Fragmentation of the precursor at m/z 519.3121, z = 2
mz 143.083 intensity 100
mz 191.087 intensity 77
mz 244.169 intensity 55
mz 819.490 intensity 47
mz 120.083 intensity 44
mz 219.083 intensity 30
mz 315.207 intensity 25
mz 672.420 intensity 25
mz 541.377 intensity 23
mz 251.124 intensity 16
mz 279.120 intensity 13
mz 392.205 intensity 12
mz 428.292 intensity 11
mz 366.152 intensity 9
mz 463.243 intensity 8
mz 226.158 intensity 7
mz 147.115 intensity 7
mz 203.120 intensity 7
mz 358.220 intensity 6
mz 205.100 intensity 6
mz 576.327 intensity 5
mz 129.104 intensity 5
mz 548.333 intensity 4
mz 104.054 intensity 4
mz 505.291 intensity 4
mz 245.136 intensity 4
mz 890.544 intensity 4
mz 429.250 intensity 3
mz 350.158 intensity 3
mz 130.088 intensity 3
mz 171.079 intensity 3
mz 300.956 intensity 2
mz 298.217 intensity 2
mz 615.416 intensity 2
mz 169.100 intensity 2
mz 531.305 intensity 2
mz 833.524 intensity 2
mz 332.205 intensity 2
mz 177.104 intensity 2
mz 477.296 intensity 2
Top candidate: FGAFIEIIK (fairly high, 90%)
Share of listed intensity explained: 13%
Cleavages seen: 4 of 8
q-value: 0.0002
Taxon: Carnobacterium maltaromaticum
Neutral mass: 1036.610 Da
Order not fixed by the main ion series: A3-F4, I5-I8
Identified fragments: [(120.08, "imm. F"), (147.12, "y1"), (205.10, "b2"), (129.10, "y1-H2O"), (890.54, "y8"), (130.09, "y1-NH3"), (615.42, "y5"), (833.52, "y7"), (177.10, "a2")]
Likely co-fragmented peptide: SMFMLLAPK, charge 2, m/z 519.29; its peaks: b2 219.08, y2 244.17, y3 315.21, b3 366.15, y4 428.29, y5 541.38, y6 672.42, y7 819.49

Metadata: Experimental condition: material: bacterial cells; medium: meat simulation medium; time: exponential growth phase. Proteolytic enzyme: trypsin. Setup: Q Exactive HF-X, HCD.